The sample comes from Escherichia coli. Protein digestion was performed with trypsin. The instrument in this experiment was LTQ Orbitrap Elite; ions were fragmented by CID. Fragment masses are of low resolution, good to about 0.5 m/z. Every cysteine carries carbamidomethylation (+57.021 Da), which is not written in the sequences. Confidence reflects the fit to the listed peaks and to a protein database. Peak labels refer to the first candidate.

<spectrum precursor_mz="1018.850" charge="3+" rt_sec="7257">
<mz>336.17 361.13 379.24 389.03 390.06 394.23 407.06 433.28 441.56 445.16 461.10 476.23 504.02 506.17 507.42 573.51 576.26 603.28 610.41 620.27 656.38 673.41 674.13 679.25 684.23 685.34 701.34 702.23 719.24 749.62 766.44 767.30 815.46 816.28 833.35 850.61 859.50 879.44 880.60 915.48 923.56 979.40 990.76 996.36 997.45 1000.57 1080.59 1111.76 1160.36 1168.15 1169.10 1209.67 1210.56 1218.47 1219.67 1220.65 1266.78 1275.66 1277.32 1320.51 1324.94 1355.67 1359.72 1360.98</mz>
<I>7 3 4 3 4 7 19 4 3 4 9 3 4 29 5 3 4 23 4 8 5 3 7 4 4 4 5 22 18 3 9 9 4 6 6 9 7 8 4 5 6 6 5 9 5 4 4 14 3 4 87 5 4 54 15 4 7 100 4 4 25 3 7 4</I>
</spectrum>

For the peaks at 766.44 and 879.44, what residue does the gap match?
That is a gap of 113.00, so it matches leucine or isoleucine (L/I) (residue mass 113.08).

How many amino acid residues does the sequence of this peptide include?
The peptide is 28 residues long.

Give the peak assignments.
445.16: y4; 679.25: y6; 766.44: y7; 879.44: y8; 859.50: y16++; 923.56: y17++; 1111.76: y20++; 1169.10: y21++; 336.17: b3; 407.06: b4; 506.17: b5; 620.27: b6; 719.24: b7; 833.35: b8; 996.36: b9; 603.28: b6-NH3; 701.34: b7-H2O; 702.23: b7-NH3; 816.28: b8-NH3; 979.40: b9-NH3; 1320.51: b12-NH3; 850.61: y23+++ or y16-H2O++; 1218.47: y22++ or y11; 1324.94: y24++ or b25-H2O++; 880.60: y8 isotope; 997.45: b9 isotope

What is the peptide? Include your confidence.
GDYAVNVNYNVQNAGEKPLEISSFGQLK, high

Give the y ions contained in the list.
y4, y6, y7, y8, y16, y17, y20 and y21.

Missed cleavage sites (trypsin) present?
It has none.